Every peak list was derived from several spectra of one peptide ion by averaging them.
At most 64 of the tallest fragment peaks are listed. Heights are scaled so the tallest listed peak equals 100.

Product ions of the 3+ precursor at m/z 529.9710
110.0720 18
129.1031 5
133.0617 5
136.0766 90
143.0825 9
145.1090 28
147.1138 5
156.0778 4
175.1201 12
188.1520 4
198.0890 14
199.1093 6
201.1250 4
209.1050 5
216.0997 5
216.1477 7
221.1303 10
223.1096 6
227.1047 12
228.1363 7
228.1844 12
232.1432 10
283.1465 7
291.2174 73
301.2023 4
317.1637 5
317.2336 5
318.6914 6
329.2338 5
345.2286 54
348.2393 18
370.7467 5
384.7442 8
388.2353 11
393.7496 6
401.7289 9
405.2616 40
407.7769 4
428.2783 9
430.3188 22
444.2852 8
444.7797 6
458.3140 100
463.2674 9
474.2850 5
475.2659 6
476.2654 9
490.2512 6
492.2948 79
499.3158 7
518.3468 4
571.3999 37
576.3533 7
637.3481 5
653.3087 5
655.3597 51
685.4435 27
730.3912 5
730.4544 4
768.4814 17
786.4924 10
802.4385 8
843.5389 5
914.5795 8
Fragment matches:
291.2174	y_1+
405.2616	y_2+
492.2948	y_3+
655.3597	y_4+
232.1432	b_1+
345.2286	b_2+
458.3140	b_3+
571.3999	b_4+
685.4435	b_5+
786.4924	b_6+
388.2353	y_2-NH3+
474.2850	y_3-H2O+
475.2659	y_3-NH3+
637.3481	y_4-H2O+
768.4814	b_6-H2O+
317.2336	a_2+
430.3188	a_3+
198.0890	int NT-H2O
216.0997	int NT
228.1363	int IN
136.0766	imm. Y
145.1090	tag ion
Sequences that fit:
* [+144.1021]-SLIINTFYSNK[+144.1021] (0.99)
Monoisotopic mass: 1586.8912 Da
Matched intensity: 70%
Residues the ladder does not order: none

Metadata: The sample was obtained from Plasmodium falciparum. Fragmentation | HCD.